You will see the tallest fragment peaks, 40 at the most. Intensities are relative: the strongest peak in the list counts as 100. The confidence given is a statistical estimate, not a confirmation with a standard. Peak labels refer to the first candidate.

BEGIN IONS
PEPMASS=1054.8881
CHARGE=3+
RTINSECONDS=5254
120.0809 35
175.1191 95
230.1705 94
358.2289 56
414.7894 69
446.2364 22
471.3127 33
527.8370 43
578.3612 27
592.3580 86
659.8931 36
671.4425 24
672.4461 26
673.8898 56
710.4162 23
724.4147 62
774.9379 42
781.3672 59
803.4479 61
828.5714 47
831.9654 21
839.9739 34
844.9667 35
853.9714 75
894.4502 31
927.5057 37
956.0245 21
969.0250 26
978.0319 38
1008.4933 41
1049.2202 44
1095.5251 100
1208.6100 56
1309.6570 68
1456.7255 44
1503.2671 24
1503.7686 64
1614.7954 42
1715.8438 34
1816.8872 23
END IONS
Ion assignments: 120.0809 immonium F, 175.1191 y1, 230.1705 cleaved tag, 358.2289 b1, 414.7894 b3^2+, 446.2364 y4, 471.3127 b2, 527.8370 b5^2+, 592.3580 b6^2+, 673.8898 b7^2+, 724.4147 b8^2+, 774.9379 b9^2+, 781.3672 y7, 803.4479 b10^2+, 828.5714 b3, 844.9667 b11-H2O^2+, 853.9714 b11^2+, 894.4502 y8, 927.5057 b12^2+, 969.0250 b13-H2O^2+, 978.0319 b13^2+, 1008.4933 y9, 1049.2202 precursor-NH3^3+, 1095.5251 y10, 1208.6100 y11, 1309.6570 y12, 1456.7255 y13, 1614.7954 y15, 1715.8438 y16, 1816.8872 y17
Leading candidate: [TMT6plex]-QLK[TMT6plex]PEEYTTGTFTLSNLGMFGVDR (0.99)
Modified residues: a TMT 6/10/11-plex tag on the N-terminus and a TMT 6/10/11-plex tag on K3
Molecular formula: C136[13C]8H226N32[15N]2O43S
Explained intensity: 84%
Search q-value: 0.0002
Precursor neutral mass: 3161.642 Da

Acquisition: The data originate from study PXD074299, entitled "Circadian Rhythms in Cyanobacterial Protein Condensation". The sample comes from Synechococcus elongatus PCC 7942 = FACHB-805. The proteins had been digested by trypsin. The instrument in this experiment was Orbitrap Fusion Lumos; ions were fragmented by HCD.